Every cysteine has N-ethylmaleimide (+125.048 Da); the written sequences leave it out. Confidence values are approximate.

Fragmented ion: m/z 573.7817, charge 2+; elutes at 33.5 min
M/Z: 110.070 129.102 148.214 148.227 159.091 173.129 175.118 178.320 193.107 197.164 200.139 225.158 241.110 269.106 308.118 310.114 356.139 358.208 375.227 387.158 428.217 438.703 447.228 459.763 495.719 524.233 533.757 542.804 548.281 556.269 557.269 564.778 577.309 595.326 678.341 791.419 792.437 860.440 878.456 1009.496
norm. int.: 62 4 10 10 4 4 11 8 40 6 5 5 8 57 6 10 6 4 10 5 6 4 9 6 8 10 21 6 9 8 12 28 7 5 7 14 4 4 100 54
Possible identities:
  HMSLSSESLR: 0.99
Formula: C46H79N15O17S
Explained intensity: 59%
Cleavages seen: 5 of 9
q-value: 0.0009
Order not fixed by the main ion series: S5-L9
Peak annotations: 175.118 [y1], 678.341 [y6], 791.419 [y7], 878.456 [y8], 1009.496 [y9], 269.106 [b2], 356.139 [b3], 358.208 [y3-NH3], 860.440 [y8-H2O], 241.110 [a2], 564.778 [precursor-H2O^2], 110.070 [H immonium]

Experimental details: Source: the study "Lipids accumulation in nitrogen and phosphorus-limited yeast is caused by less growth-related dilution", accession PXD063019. The study's record names Yarrowia lipolytica and Rhodotorula toruloides. Enzyme used for proteolysis: trypsin. For these spectra the fragmentation method was HCD.